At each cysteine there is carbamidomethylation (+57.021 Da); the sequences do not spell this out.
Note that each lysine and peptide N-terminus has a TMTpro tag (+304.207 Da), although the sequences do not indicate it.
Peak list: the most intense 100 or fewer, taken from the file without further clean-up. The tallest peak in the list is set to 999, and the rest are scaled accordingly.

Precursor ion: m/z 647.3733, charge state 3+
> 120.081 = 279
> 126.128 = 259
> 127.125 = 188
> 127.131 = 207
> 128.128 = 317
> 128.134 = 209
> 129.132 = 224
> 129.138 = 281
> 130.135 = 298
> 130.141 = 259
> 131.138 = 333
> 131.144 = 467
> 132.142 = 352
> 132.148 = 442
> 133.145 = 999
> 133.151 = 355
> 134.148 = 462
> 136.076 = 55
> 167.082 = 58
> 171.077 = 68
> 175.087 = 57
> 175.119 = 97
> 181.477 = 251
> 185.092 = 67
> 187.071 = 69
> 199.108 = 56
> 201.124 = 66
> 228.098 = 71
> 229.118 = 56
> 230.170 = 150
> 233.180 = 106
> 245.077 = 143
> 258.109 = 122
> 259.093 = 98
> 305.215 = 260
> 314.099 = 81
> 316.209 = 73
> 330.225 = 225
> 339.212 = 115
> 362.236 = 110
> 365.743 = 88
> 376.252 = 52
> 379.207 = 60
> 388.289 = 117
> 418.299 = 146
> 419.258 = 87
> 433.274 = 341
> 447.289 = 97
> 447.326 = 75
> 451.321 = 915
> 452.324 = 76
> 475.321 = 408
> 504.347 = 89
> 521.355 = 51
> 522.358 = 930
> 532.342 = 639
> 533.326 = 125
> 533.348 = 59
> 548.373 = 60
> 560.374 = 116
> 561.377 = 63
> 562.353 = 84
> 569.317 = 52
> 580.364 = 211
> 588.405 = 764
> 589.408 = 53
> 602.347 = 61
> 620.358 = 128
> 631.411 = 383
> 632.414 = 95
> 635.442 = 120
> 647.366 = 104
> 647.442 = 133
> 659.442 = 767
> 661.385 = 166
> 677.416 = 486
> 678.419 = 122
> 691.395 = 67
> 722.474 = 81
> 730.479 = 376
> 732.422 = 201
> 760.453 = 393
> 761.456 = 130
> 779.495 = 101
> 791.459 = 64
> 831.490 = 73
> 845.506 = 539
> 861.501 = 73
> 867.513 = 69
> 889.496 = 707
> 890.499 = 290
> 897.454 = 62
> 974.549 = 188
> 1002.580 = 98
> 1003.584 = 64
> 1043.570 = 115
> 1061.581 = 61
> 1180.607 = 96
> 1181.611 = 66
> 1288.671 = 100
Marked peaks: y1+ 451.321, y2+ 580.364, y3+ 677.416, y3++ 339.212, y4+ 791.459, b1+ 433.274, b2+ 532.342, b3+ 631.411, b4+ 760.453, b5+ 889.496, b6+ 1002.580, y2-H2O+ 562.353, a2+ 504.347, a5+ 861.501, imm F 120.081, cleaved tag 305.215, reporter ion 126.128, reporter ion 127.125, reporter ion 127.131, reporter ion 128.128, reporter ion 128.134, reporter ion 129.132, reporter ion 129.138, reporter ion 130.135, reporter ion 130.141, reporter ion 131.138, reporter ion 131.144, reporter ion 132.142, reporter ion 132.148, reporter ion 133.145, reporter ion 133.151, reporter ion 134.148, y1+ iso1 452.324, b2+ iso1 533.348, b3+ iso1 632.414, y3+ iso1 678.419, b4+ iso1 761.456, b5+ iso1 890.499, b6+ iso1 1003.584
Interpretation: QVVEEIFNPEK
ID confidence: secure, 99%
Modified residues: only the fixed ones
Chemical formula: C76[13C]14H144N16[15N]4O26
Calculated monoisotopic mass: 1939.0912 Da
Error: +3.6 ppm
Share of listed intensity explained: 56%
Cleavages seen: 10 of 10
Protein match: Sec1 family domain-containing protein 2 (Scfd2, Q8BTY8)
Neutral mass: 1939.098 Da
Order not fixed by the main ion series: none
Likely also present: GILAADESTGSIAK (3+, m/z 647.71): b2+ 475.321, y2+ 522.358, b3+ 588.405, y3+ 635.442, b4+ 659.442, y4+ 722.474, b5+ 730.479, y5+ 779.495, b6+ 845.506, b7+ 974.549, b8+ 1061.581

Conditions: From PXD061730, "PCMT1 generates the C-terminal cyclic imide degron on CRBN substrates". Species in the dataset: Homo sapiens and Mus musculus. Experimental condition: run type: fraction series; material: hippocampus; tmt channels: wild type and Crbn knockout mice (4 each); fraction: 7. The digestion used trypsin. Spectra were recorded on Orbitrap Eclipse using HCD fragmentation.